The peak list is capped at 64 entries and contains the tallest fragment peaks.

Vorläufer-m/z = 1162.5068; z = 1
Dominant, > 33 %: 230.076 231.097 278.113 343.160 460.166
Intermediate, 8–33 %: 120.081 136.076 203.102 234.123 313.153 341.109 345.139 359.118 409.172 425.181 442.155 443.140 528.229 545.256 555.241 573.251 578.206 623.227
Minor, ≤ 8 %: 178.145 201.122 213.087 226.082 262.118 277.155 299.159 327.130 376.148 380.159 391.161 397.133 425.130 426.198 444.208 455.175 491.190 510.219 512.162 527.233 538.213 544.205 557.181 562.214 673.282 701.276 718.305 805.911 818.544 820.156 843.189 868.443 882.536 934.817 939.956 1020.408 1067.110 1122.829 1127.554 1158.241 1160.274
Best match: TENDIYNFF
Est. probability: 99%
Chemical formula: C54H71N11O18
Mass error: +1.4 ppm
Matched intensity: 65%
Cleavages seen: 5 of 8
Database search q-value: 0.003
Order not fixed by the main ion series: T1-E2, Y6-N7
Assigned peaks:
  460.166 b4
  231.097 b2
  278.113 int YN
  230.076 int ND
  343.160 int NDI
  442.155 b4-H2O
  203.102 a2
  136.076 immonium Y
  545.256 a5
  341.109 int END-H2O
  313.153 y2
  359.118 int END
  345.139 b3
  120.081 immonium F
  234.123 int NF-CO
  573.251 b5
  555.241 b5-H2O
  443.140 b4-NH3
  425.181 int YNF
  718.305 b6-H2O
  277.155 int IY
  262.118 int NF

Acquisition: Derived from Homo sapiens. The sample: strain: C8166; material: T cell line cells; treatment: HIV-1 IIIB infection; extract: HLA class I-bound peptides (W6/32 immunoprecipitation). Proteolytic digestion was not part of the sample preparation. Data acquired on Orbitrap Fusion Lumos.